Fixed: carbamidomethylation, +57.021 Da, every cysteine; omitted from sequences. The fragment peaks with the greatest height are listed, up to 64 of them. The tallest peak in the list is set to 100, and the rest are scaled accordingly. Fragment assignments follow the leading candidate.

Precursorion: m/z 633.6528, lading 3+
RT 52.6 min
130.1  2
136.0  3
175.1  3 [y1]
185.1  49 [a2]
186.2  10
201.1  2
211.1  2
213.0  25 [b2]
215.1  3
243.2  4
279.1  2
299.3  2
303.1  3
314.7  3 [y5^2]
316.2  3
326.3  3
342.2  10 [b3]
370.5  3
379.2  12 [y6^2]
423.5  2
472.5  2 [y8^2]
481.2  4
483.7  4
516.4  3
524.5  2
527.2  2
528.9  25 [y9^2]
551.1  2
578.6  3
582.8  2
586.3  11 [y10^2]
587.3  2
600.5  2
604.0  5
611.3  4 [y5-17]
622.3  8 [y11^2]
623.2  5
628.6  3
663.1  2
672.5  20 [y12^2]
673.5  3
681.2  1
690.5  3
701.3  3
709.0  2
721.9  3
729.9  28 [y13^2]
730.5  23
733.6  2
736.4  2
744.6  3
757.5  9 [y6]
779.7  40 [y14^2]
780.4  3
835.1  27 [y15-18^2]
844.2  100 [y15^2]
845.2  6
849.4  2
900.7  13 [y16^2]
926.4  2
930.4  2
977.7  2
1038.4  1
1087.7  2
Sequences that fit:
#1 VLEVDTADLADEPARER (99%)
Mods: none | Chemical formula: C79H131N23O31 | Error: -0.8 ppm | Intensity explained: 73% | Cleavages seen: 12 of 16 | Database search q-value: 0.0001 | Protein's organism: Methylorubrum extorquens | Neutral mass: 1897.937 Da

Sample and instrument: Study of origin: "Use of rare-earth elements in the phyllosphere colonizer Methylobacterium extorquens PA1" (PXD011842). The sample was obtained from Methylorubrum extorquens PA1. Sample conditions: strain: PA1; material: bacterial cells. Proteins were subjected to digestion with trypsin. The instrument in this experiment was Orbitrap Fusion; ions were fragmented by HCD. MS2 resolution: low (0.5 m/z tolerance).